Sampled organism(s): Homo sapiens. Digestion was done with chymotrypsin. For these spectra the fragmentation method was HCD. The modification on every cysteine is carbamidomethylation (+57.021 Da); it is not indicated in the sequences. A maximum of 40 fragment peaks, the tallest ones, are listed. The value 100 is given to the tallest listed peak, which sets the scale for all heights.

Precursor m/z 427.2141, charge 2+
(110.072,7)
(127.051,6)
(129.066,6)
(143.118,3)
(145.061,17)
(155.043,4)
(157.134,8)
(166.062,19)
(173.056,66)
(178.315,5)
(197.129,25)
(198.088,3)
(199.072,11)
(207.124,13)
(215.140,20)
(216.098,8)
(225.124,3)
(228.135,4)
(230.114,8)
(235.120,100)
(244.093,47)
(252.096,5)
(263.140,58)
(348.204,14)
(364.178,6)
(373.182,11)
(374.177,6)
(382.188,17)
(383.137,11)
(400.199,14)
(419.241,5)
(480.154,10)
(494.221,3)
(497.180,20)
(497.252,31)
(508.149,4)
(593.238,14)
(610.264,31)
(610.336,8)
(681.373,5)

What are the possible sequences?
DGALPHPF (secure)

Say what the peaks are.
263.140  y(2)
400.199  y(3)
497.252  y(4)
610.336  y(5)
681.373  y(6)
173.056  b(2)
244.093  b(3)
382.188  y(3)-H2O
155.043  b(2)-H2O
145.061  a(2)
216.098  a(3)
129.066  int GA
207.124  int PH-CO
235.120  int PH
348.204  int LPH
419.241  int ALPH
110.072  Imm-H